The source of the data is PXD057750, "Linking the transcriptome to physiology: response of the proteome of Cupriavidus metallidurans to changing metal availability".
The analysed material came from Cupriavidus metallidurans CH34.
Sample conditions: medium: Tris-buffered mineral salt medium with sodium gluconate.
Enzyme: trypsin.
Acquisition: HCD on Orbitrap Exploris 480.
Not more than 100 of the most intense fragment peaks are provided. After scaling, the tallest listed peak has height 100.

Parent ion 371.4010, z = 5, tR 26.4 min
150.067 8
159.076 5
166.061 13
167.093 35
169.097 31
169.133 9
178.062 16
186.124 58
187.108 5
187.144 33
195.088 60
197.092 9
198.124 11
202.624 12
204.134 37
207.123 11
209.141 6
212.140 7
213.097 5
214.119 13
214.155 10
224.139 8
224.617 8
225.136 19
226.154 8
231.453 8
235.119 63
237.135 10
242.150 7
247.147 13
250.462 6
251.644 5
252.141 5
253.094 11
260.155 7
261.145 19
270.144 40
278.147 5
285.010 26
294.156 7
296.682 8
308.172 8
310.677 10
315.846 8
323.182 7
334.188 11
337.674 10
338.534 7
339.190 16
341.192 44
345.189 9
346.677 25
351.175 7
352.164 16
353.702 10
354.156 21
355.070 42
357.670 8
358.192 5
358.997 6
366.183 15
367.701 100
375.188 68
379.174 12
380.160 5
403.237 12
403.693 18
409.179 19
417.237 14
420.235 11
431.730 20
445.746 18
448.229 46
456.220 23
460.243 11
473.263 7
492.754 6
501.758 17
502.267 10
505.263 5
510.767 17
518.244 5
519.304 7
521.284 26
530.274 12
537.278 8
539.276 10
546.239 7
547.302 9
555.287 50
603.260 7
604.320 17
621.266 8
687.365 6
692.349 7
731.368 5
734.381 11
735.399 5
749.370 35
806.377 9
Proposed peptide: TK[+57.0215]PHVNVGTIGHVDHGK - very low, 35%; alternatively [+57.0215]-TKPHVNVGTIGHVDHGK - very low, 30%; alternatively TKPH[+57.0215]VNVGTIGHVDHGK - very low, 25%
The peaks do not settle the modification site.
Protein match: Elongation factor Tu (tuf1, Q1LI13); Species: Cupriavidus metallidurans; Observed mass: 1851.969 Da
Peak labels for the first candidate: 367.701 = b6^2, 375.188 = y7^2, 186.124 = y2-H2O, 555.287 = y5, 448.229 = internal-PHVN, 341.192 = y3, 270.144 = b2-NH3, 204.134 = y2, 749.370 = y7, 521.284 = b4, 346.677 = y6^2, 456.220 = y4, 431.730 = y8^2, 261.145 = b4^2, 445.746 = b8^2, 604.320 = internal-PHVNVG, 501.758 = y10-H2O^2, 510.767 = y10^2, 352.164 = internal-HVD, 366.183 = y7-H2O^2, 417.237 = b7^2, 334.188 = internal-PHV, 420.235 = internal-K[+57.0215]PH, 310.677 = b5^2, 337.674 = y6-H2O^2, 547.302 = internal-PHVNV, 231.453 = y6^3, 537.278 = y5-H2O, 308.172 = internal-IGH, 294.156 = internal-GHV, 323.182 = y3-H2O, 351.175 = internal-HVN, 519.304 = internal-K[+57.0215]PHV, 692.349 = y6, 250.462 = y7^3, 278.147 = y5^2, 252.141 = b4-H2O^2, 187.108 = y2-NH3